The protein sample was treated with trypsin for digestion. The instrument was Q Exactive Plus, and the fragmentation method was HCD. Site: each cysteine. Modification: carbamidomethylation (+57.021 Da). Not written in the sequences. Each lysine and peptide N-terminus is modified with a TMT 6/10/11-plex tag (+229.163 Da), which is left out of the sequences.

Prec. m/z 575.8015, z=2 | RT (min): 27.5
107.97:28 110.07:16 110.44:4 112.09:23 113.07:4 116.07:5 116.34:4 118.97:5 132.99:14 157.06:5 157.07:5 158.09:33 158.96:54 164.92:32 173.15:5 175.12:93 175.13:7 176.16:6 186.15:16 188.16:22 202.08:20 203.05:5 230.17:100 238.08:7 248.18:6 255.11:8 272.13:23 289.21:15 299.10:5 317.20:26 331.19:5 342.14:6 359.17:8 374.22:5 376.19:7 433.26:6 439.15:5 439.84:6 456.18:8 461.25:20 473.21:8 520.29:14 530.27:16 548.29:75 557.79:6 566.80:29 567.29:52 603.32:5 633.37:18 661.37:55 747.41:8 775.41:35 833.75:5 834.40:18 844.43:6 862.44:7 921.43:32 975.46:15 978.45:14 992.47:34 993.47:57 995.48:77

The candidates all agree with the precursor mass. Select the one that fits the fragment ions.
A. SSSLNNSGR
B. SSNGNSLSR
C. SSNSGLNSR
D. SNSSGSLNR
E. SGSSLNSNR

E, which is SGSSLNSNR. Ion types: b and y; matched: 3 for A, 3 for B, 5 for C, 4 for D and 11 for E.

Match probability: 99%
Interpreted peaks: Imm-R-NH3 at 112.09 | y1-NH3 at 158.09 | y1 at 175.12 | internal NS at 202.08 | whole tag at 230.17 | y2-NH3 at 272.13 | a1 at 289.21 | b1 at 317.20 | y3-NH3 at 359.17 | b2 at 374.22 | y3 at 376.19 | a3 at 433.26 | b3 at 461.25 | y4-NH3 at 473.21 | a4 at 520.29 | b4-H2O at 530.27 | b4 at 548.29 | prec-H2O^2 at 566.80 | prec-NH3^2 at 567.29 | y5 at 603.32 | a5 at 633.37 | b5 at 661.37 | a6 at 747.41 | b6 at 775.41 | y8 at 834.40 | b7-H2O at 844.43 | b7 at 862.44